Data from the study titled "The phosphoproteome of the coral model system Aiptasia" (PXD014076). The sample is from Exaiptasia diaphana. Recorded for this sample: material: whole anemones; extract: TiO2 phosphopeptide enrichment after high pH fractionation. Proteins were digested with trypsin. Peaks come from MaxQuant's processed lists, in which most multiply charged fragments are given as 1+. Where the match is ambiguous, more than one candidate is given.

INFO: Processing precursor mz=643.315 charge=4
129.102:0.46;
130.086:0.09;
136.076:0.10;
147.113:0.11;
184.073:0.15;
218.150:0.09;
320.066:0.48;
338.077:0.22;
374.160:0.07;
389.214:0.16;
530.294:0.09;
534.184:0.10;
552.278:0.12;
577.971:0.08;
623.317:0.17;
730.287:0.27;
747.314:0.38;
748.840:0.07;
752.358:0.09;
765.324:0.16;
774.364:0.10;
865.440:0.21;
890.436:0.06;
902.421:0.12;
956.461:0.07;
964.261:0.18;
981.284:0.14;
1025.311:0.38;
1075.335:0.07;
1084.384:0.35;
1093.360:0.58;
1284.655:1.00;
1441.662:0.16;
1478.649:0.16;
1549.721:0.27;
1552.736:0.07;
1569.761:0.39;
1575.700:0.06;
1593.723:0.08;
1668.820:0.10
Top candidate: unknown